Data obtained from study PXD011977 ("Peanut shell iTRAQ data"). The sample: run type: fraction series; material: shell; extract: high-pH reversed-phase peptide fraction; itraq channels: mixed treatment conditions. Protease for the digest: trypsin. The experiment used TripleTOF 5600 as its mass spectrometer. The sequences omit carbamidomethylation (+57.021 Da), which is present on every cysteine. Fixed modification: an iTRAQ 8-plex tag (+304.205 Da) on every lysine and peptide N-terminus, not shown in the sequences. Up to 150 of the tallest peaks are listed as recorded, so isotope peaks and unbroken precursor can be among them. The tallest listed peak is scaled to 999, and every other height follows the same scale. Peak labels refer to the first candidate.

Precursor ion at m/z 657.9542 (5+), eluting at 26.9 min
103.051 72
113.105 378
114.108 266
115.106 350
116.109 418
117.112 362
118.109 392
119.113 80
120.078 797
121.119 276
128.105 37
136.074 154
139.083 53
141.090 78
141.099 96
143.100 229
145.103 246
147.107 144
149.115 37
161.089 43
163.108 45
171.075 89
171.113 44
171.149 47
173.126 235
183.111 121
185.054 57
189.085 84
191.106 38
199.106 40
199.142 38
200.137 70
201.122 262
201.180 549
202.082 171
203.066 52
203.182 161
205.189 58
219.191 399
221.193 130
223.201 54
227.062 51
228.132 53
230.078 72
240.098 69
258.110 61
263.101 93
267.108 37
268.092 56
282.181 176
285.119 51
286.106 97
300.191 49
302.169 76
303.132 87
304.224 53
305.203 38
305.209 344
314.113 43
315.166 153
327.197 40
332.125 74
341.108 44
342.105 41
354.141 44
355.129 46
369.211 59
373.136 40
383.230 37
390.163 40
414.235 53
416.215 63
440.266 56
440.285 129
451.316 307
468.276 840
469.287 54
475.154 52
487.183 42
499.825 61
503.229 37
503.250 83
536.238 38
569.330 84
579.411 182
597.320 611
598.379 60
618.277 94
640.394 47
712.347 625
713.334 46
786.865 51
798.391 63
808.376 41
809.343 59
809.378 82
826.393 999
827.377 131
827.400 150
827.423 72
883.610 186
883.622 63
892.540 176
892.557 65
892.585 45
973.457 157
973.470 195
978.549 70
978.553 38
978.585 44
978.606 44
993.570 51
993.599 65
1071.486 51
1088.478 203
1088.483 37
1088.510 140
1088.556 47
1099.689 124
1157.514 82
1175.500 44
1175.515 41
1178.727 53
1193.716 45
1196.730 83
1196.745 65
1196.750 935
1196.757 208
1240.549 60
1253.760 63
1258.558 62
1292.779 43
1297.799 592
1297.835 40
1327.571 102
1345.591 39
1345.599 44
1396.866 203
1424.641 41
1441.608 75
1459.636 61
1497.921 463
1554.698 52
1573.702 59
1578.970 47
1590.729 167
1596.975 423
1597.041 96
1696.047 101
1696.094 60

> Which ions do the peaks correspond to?
451.316 → y1
883.622 → y2
499.825 → y3^2
1099.689 → y4
1196.745 → y5
1297.799 → y6
1396.866 → y7
1497.921 → y8
1596.975 → y9
1696.047 → y10
468.276 → b1
597.320 → b2
712.347 → b3
826.393 → b4
973.457 → b5
1088.478 → b6
1175.515 → b7
1590.729 → b11
1178.727 → y5-H2O
640.394 → y6-H2O^2
1578.970 → y9-H2O
808.376 → b4-H2O
809.378 → b4-NH3
1157.514 → b7-H2O
1258.558 → b8-H2O
1345.591 → b9-H2O
1459.636 → b10-H2O
1573.702 → b11-NH3
440.285 → a1
569.330 → a2
798.391 → a4
171.075 → int ST-H2O
171.113 → int TP-CO
171.149 → int VV-CO
183.111 → int VT-H2O
185.054 → int DS-H2O
189.085 → int ST
199.106 → int TP
199.142 → int VV
201.122 → int VT
202.082 → int SN
203.066 → int DS
228.132 → int NL
230.078 → int DN
263.101 → int FD
282.181 → int VVT-H2O
285.119 → int TSN-H2O
300.191 → int VVT
302.169 → int TVT
303.132 → int TSN
315.166 → int SNL
390.163 → int STSN
414.235 → int SNLV
416.215 → int TSNL
136.074 → imm. Y
113.105 → tag reporter
114.108 → tag reporter
115.106 → tag reporter
116.109 → tag reporter
117.112 → tag reporter
118.109 → tag reporter
119.113 → tag reporter
121.119 → tag reporter
827.400 → b4 13C

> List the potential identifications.
YEDNFDSTSNLVVTVTPTDKK
Reliability: high, 99%